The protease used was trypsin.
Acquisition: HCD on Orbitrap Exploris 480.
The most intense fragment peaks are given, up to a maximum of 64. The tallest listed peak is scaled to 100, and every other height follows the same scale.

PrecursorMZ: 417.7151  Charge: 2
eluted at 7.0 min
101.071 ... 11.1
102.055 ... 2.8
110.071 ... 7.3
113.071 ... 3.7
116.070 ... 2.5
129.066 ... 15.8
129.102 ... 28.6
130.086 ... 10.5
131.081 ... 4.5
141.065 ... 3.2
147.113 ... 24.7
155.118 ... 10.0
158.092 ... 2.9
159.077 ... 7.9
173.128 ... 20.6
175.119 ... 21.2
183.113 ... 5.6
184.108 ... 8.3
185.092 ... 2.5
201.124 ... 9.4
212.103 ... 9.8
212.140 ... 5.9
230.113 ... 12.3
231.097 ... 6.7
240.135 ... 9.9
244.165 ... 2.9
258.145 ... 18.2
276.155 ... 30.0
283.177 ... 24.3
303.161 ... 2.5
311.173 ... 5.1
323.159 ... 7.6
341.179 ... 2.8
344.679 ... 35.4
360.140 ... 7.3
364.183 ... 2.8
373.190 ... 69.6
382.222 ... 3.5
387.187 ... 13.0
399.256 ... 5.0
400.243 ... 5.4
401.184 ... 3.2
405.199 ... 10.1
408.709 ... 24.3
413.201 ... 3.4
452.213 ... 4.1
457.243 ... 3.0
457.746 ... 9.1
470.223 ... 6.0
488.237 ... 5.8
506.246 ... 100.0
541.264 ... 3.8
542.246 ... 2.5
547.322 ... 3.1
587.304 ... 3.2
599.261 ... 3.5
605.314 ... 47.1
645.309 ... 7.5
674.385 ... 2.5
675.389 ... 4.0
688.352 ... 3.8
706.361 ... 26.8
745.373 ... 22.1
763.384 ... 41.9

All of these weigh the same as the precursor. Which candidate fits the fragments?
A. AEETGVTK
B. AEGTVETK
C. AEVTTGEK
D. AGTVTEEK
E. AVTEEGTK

Candidate D: AGTVTEEK. How many b and y ions match? 2 for A, 2 for B, 3 for C, 10 for D and 2 for E.

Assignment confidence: near certain
Ions assigned:
m/z 147.113: y1
m/z 276.155: y2
m/z 405.199: y3
m/z 506.246: y4
m/z 605.314: y5
m/z 303.161: y5^2
m/z 706.361: y6
m/z 763.384: y7
m/z 129.066: b2
m/z 230.113: b3
m/z 129.102: y1-H2O
m/z 130.086: y1-NH3
m/z 258.145: y2-H2O
m/z 387.187: y3-H2O
m/z 488.237: y4-H2O
m/z 587.304: y5-H2O
m/z 688.352: y6-H2O
m/z 344.679: y6-H2O^2
m/z 745.373: y7-H2O
m/z 373.190: y7-H2O^2
m/z 212.103: b3-H2O
m/z 311.173: b4-H2O
m/z 541.264: b6-H2O
m/z 101.071: a2
m/z 408.709: precursor-H2O^2
m/z 131.081: internal-GT-CO
m/z 141.065: internal-GT-H2O
m/z 159.077: internal-GT
m/z 173.128: internal-TV-CO
m/z 183.113: internal-TV-H2O
m/z 201.124: internal-TV
m/z 231.097: internal-TE
m/z 360.140: internal-TEE
m/z 102.055: E immonium